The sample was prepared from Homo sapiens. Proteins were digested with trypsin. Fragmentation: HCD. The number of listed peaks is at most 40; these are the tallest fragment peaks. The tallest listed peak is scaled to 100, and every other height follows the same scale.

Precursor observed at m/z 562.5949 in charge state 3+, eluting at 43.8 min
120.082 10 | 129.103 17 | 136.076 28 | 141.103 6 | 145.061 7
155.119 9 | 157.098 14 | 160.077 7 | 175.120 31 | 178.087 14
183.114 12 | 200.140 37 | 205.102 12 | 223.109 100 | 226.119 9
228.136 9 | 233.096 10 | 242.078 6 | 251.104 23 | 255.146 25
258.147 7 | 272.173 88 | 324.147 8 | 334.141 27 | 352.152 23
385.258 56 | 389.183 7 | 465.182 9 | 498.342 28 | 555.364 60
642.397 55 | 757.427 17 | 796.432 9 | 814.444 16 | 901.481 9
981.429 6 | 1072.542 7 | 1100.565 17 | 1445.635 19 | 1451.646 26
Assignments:
* 175.12 = y1 +R
* 272.17 = y2 +P
* 385.26 = y3 +I
* 498.34 = y4 +L
* 555.36 = y5 +G
* 642.40 = y6 +S
* 757.43 = y7 +D
* 814.44 = y8 +G
* 901.48 = y9 +S
* 1072.54 = y11 +GN
* 251.10 = b2 +SY
* 352.15 = b3 +T
* 255.15 = y2-NH3
* 796.43 = y8-H2O
* 233.10 = b2-H2O
* 334.14 = b3-H2O
* 465.18 = b4-H2O
* 223.11 = a2
* 145.06 = internal SG
* 258.15 = internal SGL
* 136.08 = imm(Y)
Sequence: SYTMMGNSGDSGLIPR 99%
PTMs: none
Chemical formula: C69H112N20O25S2
Mass error: +4.7 ppm
Explained intensity: 72%
Source protein: Kinesin-like protein KIF16B (KIF16B, Q96L93)
Residues: 109-124
Precursor neutral mass: 1684.763 Da